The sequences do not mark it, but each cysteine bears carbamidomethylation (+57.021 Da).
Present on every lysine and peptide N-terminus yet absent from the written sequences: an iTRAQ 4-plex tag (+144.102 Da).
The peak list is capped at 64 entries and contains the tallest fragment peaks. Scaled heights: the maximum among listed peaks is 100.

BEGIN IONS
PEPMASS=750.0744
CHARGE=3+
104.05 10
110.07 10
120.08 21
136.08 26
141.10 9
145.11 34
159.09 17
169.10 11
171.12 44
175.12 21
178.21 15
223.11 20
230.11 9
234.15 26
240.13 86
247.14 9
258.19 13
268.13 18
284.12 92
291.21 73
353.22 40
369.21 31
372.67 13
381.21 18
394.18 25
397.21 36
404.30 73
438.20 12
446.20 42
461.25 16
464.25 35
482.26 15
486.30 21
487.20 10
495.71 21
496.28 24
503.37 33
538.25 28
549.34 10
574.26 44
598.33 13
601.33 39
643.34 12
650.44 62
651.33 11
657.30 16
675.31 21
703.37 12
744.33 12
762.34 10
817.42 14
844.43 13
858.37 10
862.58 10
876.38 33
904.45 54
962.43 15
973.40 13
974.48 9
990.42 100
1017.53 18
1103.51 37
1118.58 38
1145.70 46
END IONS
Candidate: EGDQTSNNIPADIVFVLK
Confidence: 99%
Monoisotopic mass: 2247.1990 Da | Precursor error: +1.0 ppm | Bond coverage: 12 of 17 | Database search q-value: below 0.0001 | Protein match: DnaJ homolog subfamily B member 1 (Dnajb1, Q9QYJ3) | Protein positions: 223-240 | Taxon: Mus musculus | Order not fixed by the main ion series: E1-D3, P10-D12, I13-V14
Peak annotations: {"990.42": "b(8)", "284.12": "int PAD", "404.30": "y(2)", "291.21": "y(1)", "650.44": "y(4)", "1145.70": "y(9)", "574.26": "b(4)", "446.20": "b(3)", "1103.51": "b(9)", "397.21": "int IPAD", "145.11": "cleaved tag", "503.37": "y(3)", "876.38": "b(7)", "496.28": "int PADIV", "120.08": "immonium F", "675.31": "b(5)", "657.30": "b(5)-H2O", "962.43": "a(8)", "973.40": "b(8)-NH3", "744.33": "b(6)-H2O", "643.34": "int PADIVF", "862.58": "y(6)", "858.37": "b(7)-H2O", "762.34": "b(6)"}

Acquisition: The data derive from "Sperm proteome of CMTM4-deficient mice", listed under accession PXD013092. In terms of species, the sample is from Mus musculus. The sample: material: sperm; itraq mix: Cmtm4 knockout and wild type. For digestion, trypsin was used. The instrument was Q Exactive.